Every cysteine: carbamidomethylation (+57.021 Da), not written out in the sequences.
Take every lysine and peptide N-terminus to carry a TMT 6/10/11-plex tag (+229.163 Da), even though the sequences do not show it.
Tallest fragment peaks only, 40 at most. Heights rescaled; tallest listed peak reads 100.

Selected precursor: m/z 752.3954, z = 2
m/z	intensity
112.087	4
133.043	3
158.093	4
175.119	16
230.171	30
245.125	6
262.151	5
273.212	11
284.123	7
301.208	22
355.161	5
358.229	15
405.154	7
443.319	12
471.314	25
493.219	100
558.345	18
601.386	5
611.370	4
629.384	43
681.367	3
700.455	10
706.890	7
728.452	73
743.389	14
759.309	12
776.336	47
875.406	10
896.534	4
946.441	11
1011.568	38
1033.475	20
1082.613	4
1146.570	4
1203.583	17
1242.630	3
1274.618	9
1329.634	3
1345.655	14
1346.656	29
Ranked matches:
- AGLSAVPADACSR (high)
Modified residues: only the fixed ones; Precursor error: +3.2 ppm; Intensity explained: 90%; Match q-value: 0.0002; From protein: N-acylneuraminate cytidylyltransferase (Cmas, F7F0E0); Taxon: Rattus norvegicus; Measured neutral mass: 1502.776 Da; Residues the ladder does not order: P7-A8
Fragment matches: 112.087: immonium R-NH3; 133.043: immonium C(cam); 158.093: y1-NH3+; 175.119: y1+; 230.171: tag ion; 245.125: y2-NH3+; 262.151: y2+; 273.212: a1+; 284.123: internal PAD; 301.208: b1+; 355.161: internal PADA; 358.229: b2+; 405.154: y3-NH3+; 443.319: a3+; 471.314: b3+; 493.219: y4+; 558.345: b4+; 601.386: a5+; 611.370: b5-H2O+; 629.384: b5+; 700.455: a6+; 728.452: b6+; 743.389: precursor-H2O++; 759.309: y7-NH3+; 776.336: y7+; 875.406: y8+; 896.534: b8+; 946.441: y9+; 1011.568: b9+; 1033.475: y10+; 1082.613: b10+; 1203.583: y12+; 1242.630: b11+

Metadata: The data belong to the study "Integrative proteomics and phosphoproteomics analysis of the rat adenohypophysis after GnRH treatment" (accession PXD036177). The sample is from Rattus norvegicus. Conditions of this sample: material: adenohypophysis; multiplexed conditions: negative control and GnRH (gonadorelin) treated. The digesting enzyme was trypsin. The mass spectrometer used was Q Exactive HF, with HCD as the fragmentation method.